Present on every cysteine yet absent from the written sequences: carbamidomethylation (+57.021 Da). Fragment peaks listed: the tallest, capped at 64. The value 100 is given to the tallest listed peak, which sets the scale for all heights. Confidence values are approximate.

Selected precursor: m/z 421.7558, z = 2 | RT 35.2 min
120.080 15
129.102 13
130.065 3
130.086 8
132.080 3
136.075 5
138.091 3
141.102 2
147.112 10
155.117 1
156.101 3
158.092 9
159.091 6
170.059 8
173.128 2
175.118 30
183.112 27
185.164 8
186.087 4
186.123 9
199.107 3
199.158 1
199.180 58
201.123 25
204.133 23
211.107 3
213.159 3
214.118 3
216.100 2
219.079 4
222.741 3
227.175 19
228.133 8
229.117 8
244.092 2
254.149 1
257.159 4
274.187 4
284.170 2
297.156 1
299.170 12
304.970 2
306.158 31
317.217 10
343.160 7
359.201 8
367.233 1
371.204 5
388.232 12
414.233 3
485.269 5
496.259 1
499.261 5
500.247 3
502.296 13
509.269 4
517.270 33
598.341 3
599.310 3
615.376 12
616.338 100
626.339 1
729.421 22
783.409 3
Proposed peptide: LLVENVR
Confidence in the match: near certain, 99%
Close rivals: none in contention
Mods: none; Precursor error: -6.1 ppm; Measured neutral mass: 841.497 Da; Residues the ladder does not order: none
Annotated peaks: 158.092 -> y1-NH3, 175.118 -> y1, 185.164 -> internal-LV-CO, 186.123 -> internal-NV-CO, 199.180 -> a2, 201.123 -> internal-VE-CO, 211.107 -> internal-VE-H2O, 213.159 -> internal-LV, 214.118 -> internal-NV, 227.175 -> b2, 229.117 -> internal-VE, 244.092 -> internal-EN, 257.159 -> y2-NH3, 274.187 -> y2, 343.160 -> internal-VEN, 371.204 -> y3-NH3, 388.232 -> y3, 499.261 -> y4-H2O, 500.247 -> y4-NH3, 517.270 -> y4, 599.310 -> y5-NH3, 616.338 -> y5, 729.421 -> y6

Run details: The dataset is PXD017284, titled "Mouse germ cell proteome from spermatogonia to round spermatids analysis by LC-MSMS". Organism of origin: Mus musculus. Proteomic profiling of mouse male germ cells isolated at nine sub-stages of spermatogenesis, from spermatogonia through meiosis to round spermatids. Each sample's peptides were split into five high-pH fractions and each fraction was analysed three times. The sample: material: male germ cells; fraction: fraction 2. Enzyme: trypsin. How were the spectra acquired? On Q Exactive HF, using HCD.